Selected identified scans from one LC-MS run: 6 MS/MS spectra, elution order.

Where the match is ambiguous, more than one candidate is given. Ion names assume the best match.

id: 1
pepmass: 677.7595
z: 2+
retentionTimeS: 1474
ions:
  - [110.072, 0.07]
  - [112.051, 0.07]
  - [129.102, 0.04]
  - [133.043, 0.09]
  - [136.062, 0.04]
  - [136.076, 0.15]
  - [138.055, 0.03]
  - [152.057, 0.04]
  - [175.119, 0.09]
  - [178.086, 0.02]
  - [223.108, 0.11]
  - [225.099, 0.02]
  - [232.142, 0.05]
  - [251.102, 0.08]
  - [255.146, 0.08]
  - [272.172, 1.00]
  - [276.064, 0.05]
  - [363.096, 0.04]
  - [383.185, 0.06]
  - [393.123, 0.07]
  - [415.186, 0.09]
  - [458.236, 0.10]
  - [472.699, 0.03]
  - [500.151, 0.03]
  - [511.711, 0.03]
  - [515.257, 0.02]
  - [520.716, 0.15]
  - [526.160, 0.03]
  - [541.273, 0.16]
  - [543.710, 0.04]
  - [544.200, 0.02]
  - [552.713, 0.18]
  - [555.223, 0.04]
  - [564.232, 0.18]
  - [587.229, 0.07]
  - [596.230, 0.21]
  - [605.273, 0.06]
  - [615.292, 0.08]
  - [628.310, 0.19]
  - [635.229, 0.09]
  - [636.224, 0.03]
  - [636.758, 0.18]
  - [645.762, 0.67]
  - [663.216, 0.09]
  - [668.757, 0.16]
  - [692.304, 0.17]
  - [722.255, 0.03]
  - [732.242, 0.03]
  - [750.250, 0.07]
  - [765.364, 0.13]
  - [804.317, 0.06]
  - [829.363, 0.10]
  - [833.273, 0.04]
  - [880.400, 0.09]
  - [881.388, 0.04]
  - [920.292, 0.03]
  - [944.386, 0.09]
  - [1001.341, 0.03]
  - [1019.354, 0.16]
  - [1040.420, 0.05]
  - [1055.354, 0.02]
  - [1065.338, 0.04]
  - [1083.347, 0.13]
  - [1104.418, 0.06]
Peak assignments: [(175.119, "y1"), (272.172, "y2"), (458.236, "y4"), (605.273, "y5"), (692.304, "y6"), (829.363, "y7"), (415.186, "y7^2"), (1104.418, "y9"), (552.713, "y9^2"), (596.230, "y10^2"), (251.102, "b2"), (526.160, "b4"), (663.216, "b5"), (750.250, "b6"), (1083.347, "b9"), (255.146, "y2-NH3"), (541.273, "y5-CH4SO"), (765.364, "y7-CH4SO"), (383.185, "y7-CH4SO^2"), (1040.420, "y9-CH4SO"), (520.716, "y9-CH4SO^2"), (543.710, "y9-H2O^2"), (544.200, "y9-NH3^2"), (564.232, "y10-CH4SO^2"), (587.229, "y10-H2O^2"), (732.242, "b6-H2O"), (1019.354, "b9-CH4SO"), (1065.338, "b9-H2O"), (223.108, "a2"), (635.229, "a5"), (722.255, "a6"), (1055.354, "a9"), (645.762, "parent-CH4SO^2"), (668.757, "parent-H2O^2"), (225.099, "int(HS)"), (276.064, "int(C[+58.0055]N)"), (363.096, "int(SC[+58.0055]N)"), (110.072, "Imm-H"), (136.076, "Imm-Y")]
Candidates, best first:
- YSC[+58.0055]NHSM[+15.9949]GEPR 90%

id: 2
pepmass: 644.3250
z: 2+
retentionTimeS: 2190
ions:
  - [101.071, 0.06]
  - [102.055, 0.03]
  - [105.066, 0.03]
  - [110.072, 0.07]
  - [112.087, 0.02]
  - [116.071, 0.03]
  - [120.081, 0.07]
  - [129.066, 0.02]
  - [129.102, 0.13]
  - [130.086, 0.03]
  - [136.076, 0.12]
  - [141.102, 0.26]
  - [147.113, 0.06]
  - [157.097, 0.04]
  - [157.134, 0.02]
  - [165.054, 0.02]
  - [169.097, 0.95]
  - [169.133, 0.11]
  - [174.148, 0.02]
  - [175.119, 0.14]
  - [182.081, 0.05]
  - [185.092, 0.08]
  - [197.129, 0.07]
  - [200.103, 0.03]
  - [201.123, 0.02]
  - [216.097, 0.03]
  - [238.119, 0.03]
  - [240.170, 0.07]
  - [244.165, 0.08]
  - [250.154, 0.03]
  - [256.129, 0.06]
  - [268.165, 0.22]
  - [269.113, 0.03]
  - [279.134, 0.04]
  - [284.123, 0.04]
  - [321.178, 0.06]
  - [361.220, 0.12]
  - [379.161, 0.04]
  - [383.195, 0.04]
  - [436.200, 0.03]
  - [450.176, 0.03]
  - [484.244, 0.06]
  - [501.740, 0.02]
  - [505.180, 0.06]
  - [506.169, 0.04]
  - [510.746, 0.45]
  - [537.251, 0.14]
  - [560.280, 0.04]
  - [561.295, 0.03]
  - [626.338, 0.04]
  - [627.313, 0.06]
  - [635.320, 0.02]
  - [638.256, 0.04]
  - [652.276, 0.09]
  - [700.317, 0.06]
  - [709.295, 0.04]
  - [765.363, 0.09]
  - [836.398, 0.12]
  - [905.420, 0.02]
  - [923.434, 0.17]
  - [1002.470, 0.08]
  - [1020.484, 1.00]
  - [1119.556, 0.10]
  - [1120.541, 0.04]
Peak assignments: [(147.113, "y1"), (321.178, "y3"), (436.200, "y4"), (537.251, "y5"), (652.276, "y6"), (765.363, "y7"), (836.398, "y8"), (923.434, "y9"), (1020.484, "y10"), (510.746, "y10^2"), (1119.556, "y11"), (560.280, "y11^2"), (169.097, "b2"), (268.165, "b3"), (129.102, "y1-H2O"), (130.086, "y1-NH3"), (905.420, "y9-H2O"), (1002.470, "y10-H2O"), (501.740, "y10-H2O^2"), (250.154, "b3-H2O"), (141.102, "a2"), (240.170, "a3"), (635.320, "parent-H2O^2"), (157.097, "int(PS-CO)"), (169.133, "int(PV-CO)"), (185.092, "int(PS)"), (197.129, "int(PV)"), (238.119, "int(PSA-H2O)"), (256.129, "int(PSA)")]
Candidates, best first:
- APVPSALDTN[Deamidated]SSK 99%

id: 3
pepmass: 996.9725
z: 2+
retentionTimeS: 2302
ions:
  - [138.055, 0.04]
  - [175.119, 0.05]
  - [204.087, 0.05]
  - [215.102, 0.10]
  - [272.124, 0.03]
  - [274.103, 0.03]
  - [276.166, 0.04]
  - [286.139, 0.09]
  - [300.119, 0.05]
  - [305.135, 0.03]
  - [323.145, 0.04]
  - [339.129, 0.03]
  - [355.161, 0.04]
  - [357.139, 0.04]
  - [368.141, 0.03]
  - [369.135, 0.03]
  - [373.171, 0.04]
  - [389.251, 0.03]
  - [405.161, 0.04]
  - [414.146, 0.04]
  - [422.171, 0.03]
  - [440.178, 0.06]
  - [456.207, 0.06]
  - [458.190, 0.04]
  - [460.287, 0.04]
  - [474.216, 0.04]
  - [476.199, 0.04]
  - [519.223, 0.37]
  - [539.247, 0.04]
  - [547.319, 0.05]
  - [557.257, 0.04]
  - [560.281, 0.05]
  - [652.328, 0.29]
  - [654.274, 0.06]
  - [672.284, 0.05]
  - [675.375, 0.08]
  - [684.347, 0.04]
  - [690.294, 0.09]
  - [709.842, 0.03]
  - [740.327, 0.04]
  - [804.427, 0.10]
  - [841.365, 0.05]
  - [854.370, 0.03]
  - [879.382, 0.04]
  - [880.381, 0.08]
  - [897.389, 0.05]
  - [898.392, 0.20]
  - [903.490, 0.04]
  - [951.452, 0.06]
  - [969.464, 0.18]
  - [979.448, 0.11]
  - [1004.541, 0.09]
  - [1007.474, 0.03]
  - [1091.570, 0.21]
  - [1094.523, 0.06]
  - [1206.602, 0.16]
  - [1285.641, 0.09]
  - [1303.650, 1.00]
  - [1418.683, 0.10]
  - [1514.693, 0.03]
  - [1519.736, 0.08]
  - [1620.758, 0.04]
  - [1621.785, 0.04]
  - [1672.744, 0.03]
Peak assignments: [(175.119, "y1"), (276.166, "y2"), (389.251, "y3"), (460.287, "y4"), (547.319, "y5"), (675.375, "y6"), (804.427, "y7"), (903.490, "y8"), (1004.541, "y9"), (1091.570, "y10"), (1206.602, "y11"), (1303.650, "y12"), (652.328, "y12^2"), (1418.683, "y13"), (709.842, "y13^2"), (1519.736, "y14"), (1620.758, "y15"), (215.102, "b2"), (286.139, "b3"), (373.171, "b4"), (474.216, "b5"), (690.294, "b7"), (1285.641, "y12-H2O"), (355.161, "b4-H2O"), (456.207, "b5-H2O"), (557.257, "b6-H2O"), (672.284, "b7-H2O"), (274.103, "int(N[Deamidated]AS)"), (300.119, "int(PN[Deamidated]S)"), (405.161, "int(STTD)")]
Candidates, best first:
- VN[Deamidated]ASTTDPN[Deamidated]STVEQSALTR 98%

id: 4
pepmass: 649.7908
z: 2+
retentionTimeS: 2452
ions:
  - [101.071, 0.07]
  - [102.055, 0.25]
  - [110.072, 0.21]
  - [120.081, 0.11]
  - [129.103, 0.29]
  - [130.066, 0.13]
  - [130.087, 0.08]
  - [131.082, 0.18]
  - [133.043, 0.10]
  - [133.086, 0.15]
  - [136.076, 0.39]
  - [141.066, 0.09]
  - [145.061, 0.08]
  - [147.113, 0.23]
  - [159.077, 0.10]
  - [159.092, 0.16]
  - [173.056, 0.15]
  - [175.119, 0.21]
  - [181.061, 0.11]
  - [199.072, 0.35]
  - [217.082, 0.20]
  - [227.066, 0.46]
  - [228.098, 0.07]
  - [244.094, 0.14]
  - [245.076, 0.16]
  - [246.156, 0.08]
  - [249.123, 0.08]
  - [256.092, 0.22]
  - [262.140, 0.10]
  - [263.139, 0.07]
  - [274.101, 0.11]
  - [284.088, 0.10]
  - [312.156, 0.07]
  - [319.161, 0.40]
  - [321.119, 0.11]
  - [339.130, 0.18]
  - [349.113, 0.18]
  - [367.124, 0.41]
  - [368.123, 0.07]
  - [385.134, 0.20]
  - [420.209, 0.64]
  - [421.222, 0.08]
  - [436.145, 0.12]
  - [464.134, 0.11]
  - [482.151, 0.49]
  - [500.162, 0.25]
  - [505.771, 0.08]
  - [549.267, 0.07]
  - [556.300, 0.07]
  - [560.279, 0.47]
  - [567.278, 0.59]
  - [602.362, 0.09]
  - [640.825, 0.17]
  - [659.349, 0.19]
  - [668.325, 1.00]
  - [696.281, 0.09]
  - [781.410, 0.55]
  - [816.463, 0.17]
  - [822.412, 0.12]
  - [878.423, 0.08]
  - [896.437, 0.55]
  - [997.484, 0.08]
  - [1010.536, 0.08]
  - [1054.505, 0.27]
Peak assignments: [(147.113, "y1"), (262.140, "y2"), (319.161, "y3"), (420.209, "y4"), (567.278, "y5"), (668.325, "y6"), (781.410, "y7"), (896.437, "y8"), (997.484, "y9"), (1054.505, "y10"), (245.076, "b2"), (129.103, "y1-H2O"), (130.087, "y1-NH3"), (549.267, "y5-H2O"), (878.423, "y8-H2O"), (227.066, "b2-H2O"), (284.088, "b3-H2O"), (385.134, "b4-H2O"), (500.162, "b5-H2O"), (102.055, "a1"), (217.082, "a2"), (274.101, "a3"), (131.082, "int(GT-CO)"), (141.066, "int(GT-H2O)"), (145.061, "int(N[Deamidated]G-CO)"), (159.077, "int(GT)"), (173.056, "int(N[Deamidated]G)"), (249.123, "int(TF)"), (120.081, "Imm-F")]
Candidates, best first:
- EN[Deamidated]GTN[Deamidated]LTFTGDK 98%

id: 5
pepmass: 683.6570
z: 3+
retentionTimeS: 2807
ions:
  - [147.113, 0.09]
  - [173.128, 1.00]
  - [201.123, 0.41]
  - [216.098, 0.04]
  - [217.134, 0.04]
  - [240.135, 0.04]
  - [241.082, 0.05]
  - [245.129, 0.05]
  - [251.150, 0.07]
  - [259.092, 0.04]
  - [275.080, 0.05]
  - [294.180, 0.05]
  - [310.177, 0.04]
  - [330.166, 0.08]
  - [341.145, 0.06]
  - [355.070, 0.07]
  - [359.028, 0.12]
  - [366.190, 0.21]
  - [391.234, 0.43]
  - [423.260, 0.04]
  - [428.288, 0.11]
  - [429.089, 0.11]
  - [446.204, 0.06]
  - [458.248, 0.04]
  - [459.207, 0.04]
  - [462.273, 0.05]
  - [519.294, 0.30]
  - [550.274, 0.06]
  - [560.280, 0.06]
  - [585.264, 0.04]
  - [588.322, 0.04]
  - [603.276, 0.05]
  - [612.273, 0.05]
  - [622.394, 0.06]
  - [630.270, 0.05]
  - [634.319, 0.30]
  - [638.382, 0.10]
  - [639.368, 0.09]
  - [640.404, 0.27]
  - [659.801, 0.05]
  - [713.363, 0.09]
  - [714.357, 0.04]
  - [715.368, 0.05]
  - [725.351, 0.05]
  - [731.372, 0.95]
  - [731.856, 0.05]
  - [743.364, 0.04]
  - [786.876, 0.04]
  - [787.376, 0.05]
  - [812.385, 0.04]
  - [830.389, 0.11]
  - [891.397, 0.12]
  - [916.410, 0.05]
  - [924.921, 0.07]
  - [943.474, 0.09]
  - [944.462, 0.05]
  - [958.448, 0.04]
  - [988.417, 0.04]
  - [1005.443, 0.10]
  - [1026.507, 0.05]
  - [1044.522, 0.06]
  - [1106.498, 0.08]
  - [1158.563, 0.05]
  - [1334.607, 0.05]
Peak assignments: [(147.113, "y1"), (294.180, "y2"), (391.234, "y3"), (462.273, "y4"), (519.294, "y5"), (634.319, "y6"), (731.372, "y7"), (366.190, "y7^2"), (1334.607, "y12"), (731.856, "y13^2"), (924.921, "y16^2"), (201.123, "b2"), (330.166, "b3"), (459.207, "b4"), (715.368, "b6"), (659.801, "b11^2"), (713.363, "y7-H2O"), (988.417, "y9-H2O"), (786.876, "y14-H2O^2"), (787.376, "y14-NH3^2"), (916.410, "y16-NH3^2"), (812.385, "b7-NH3"), (1026.507, "b9-NH3"), (173.128, "a2"), (216.098, "int(TN)"), (217.134, "int(PF-CO)"), (241.082, "int(EE-H2O)"), (245.129, "int(PF)"), (259.092, "int(EE)"), (341.145, "int(PDGA)"), (585.264, "int(PDGAPF)")]
Candidates, best first:
- SLEEQKNLTNC[+58.0055]PDGAPFK 90%

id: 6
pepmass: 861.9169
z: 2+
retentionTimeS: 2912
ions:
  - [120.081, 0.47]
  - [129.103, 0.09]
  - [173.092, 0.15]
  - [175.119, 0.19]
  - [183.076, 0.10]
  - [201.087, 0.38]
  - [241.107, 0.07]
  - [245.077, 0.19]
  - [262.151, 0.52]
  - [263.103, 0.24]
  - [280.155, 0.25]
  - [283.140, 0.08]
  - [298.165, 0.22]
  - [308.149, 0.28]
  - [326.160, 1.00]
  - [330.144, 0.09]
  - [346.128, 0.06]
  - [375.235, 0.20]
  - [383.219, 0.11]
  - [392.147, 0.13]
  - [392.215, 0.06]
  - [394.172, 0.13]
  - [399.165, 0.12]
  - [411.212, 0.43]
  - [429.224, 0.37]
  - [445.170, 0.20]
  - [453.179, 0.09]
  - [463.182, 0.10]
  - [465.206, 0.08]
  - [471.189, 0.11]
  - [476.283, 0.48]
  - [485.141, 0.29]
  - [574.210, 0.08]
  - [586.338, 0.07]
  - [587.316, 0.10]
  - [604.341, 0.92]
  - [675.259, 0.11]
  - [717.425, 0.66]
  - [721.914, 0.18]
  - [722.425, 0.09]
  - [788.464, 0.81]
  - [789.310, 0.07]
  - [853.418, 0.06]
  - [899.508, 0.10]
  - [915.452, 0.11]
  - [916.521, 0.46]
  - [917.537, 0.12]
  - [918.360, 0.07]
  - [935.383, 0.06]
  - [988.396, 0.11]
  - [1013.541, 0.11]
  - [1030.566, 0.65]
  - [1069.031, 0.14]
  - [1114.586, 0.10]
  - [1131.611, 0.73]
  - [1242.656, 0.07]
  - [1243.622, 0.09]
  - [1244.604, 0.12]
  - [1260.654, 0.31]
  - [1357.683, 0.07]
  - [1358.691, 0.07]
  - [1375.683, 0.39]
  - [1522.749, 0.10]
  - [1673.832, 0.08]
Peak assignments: [(175.119, "y1"), (262.151, "y2"), (375.235, "y3"), (476.283, "y4"), (604.341, "y5"), (717.425, "y6"), (788.464, "y7"), (916.521, "y8"), (1030.566, "y9"), (1131.611, "y10"), (1260.654, "y11"), (1375.683, "y12"), (1522.749, "y13"), (201.087, "b2"), (463.182, "b4"), (587.316, "y5-NH3"), (1013.541, "y9-NH3"), (1114.586, "y10-NH3"), (1243.622, "y11-NH3"), (183.076, "b2-H2O"), (330.144, "b3-H2O"), (445.170, "b4-H2O"), (574.210, "b5-H2O"), (675.259, "b6-H2O"), (789.310, "b7-H2O"), (988.396, "b9-H2O"), (173.092, "a2"), (245.077, "int(N[Deamidated]E)"), (263.103, "int(FN[Deamidated])"), (392.147, "int(FN[Deamidated]E)"), (120.081, "Imm-F")]
Candidates, best first:
- EAFN[Deamidated]ETNQAIQTISR 99%

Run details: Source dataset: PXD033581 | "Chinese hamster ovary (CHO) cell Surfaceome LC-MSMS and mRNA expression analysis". The origin of the sample is Cricetulus griseus. Cell surface glycans oxidised with periodate, labelled with biocytin hydrazide; lysis, trypsin digestion, streptavidin capture of glycopeptides, PNGaseF release; nano-LC-ESI-MS/MS on Q Exactive HF-X. Digestion of the proteins employed trypsin. The mass spectrometer was Q Exactive HF-X.